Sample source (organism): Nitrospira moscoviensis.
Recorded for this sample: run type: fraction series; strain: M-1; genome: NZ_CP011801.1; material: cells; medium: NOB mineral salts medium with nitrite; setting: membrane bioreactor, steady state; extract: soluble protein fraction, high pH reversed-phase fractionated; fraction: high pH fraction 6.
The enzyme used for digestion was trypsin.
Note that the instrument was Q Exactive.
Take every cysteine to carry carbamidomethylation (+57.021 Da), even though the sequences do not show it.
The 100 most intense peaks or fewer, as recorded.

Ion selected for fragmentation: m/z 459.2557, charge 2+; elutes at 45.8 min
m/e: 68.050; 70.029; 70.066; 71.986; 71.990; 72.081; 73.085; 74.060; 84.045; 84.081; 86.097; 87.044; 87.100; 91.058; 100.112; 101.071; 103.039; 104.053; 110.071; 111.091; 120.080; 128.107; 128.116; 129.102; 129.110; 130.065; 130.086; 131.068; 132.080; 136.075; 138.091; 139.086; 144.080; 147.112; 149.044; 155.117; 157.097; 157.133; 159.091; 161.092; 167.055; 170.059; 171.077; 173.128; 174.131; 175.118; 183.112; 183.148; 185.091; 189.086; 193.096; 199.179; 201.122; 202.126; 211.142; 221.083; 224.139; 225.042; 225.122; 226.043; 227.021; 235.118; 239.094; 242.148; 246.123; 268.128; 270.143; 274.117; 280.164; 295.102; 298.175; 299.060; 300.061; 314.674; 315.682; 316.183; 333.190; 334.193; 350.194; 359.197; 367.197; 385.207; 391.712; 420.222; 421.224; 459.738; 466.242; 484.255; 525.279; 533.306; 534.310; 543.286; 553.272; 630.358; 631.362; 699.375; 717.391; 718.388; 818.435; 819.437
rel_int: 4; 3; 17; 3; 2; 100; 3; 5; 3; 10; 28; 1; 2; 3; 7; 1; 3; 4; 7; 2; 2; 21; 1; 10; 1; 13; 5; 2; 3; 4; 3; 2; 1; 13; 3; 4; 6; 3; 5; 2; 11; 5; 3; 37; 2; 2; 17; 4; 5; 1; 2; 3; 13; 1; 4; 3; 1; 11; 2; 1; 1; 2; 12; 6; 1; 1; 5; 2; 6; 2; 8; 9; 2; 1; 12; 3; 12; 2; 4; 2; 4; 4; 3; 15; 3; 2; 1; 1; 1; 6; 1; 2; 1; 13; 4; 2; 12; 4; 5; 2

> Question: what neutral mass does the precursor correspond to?
916.497 Da [(m/z − 1.00728) × 2].

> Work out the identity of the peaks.
y1 +K at 147.112 | y2 +W at 333.190 | y3 +S at 420.222 | y4 +L at 533.306 | y5 +P at 630.358 | y5(2+) at 315.682 | y6 +S at 717.391 | y6(2+) at 359.197 | y7 +T at 818.435 | b2 +VT at 201.122 | b4 +SP at 385.207 | y1-H2O at 129.102 | y1-NH3 at 130.086 | y6-H2O at 699.375 | y6-H2O(2+) at 350.194 | b2-H2O at 183.112 | b3-H2O at 270.143 | b4-H2O at 367.197 | a2 at 173.128 | int(SP-CO) at 157.097 | int(TS-CO) at 161.092 | int(TS-H2O) at 171.077 | int(PL-CO) at 183.148 | int(SP) at 185.091 | int(TS) at 189.086 | int(PL) at 211.142 | int(SW-CO) at 246.123 | int(SW) at 274.117 | int(SPL-H2O) at 280.164 | int(SPL) at 298.175 | int(PLSW) at 484.255 | Imm-P at 70.066 | Imm-V at 72.081 | Imm-T at 74.060 | Imm-K-NH3 at 84.081 | Imm-L/I at 86.097 | Imm-W at 159.091 | Imm-V M+1 at 73.085 | Imm-L/I M+1 at 87.100 | a2 M+1 at 174.131 | b2 M+1 at 202.126 | y5(2+) M+1 at 316.183 | y2 M+1 at 334.193 | y3 M+1 at 421.224 | y4 M+1 at 534.310 | y5 M+1 at 631.362 | y6 M+1 at 718.388 | y7 M+1 at 819.437

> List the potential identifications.
VTSPLSWK (0.99)

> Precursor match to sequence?
The calculated value is m/z 459.2582, and the resulting error is -5.4 ppm.

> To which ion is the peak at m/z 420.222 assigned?
At m/z 420.222: y3, corresponding to the last 3 residues (SWK), charge 1+.